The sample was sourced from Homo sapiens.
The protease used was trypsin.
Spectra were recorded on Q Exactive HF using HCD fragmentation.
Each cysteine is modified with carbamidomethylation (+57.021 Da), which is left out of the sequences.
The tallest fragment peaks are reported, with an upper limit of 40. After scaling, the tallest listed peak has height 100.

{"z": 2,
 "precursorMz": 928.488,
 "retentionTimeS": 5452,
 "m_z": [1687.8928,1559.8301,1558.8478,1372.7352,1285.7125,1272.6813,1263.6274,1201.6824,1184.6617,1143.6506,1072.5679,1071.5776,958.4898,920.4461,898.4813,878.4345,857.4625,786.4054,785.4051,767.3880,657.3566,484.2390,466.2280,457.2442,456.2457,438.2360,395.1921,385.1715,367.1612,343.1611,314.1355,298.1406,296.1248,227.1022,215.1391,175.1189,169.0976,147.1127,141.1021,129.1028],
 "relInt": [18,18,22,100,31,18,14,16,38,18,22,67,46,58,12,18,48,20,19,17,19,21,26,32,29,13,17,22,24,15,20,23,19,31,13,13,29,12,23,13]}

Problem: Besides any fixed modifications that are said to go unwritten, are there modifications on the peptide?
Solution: Nope.

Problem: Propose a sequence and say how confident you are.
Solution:
#1 APESVSTIITAESIFYK (confidence 0.99)

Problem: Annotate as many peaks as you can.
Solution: y1-H2O+ at 129.1028 | a2+ at 141.1021 | y1+ at 147.1127 | b2+ at 169.0976 | TI internal at 215.1391 | PE internal at 227.1022 | PES-H2O internal at 296.1248 | b3+ at 298.1406 | PES internal at 314.1355 | b4-H2O+ at 367.1612 | b4+ at 385.1715 | a5+ at 456.2457 | y3+ at 457.2442 | b5-H2O+ at 466.2280 | b5+ at 484.2390 | y5+ at 657.3566 | b8-H2O+ at 767.3880 | b8+ at 785.4051 | y6+ at 786.4054 | b9+ at 898.4813 | y8+ at 958.4898 | y9+ at 1071.5776 | y10+ at 1184.6617 | y11+ at 1285.7125 | y12+ at 1372.7352 | y14+ at 1558.8478 | y15+ at 1687.8928

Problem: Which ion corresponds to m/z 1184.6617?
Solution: What appears at m/z 1184.6617 is y10+, namely the last 10 residues (IITAESIFYK), charge 1+.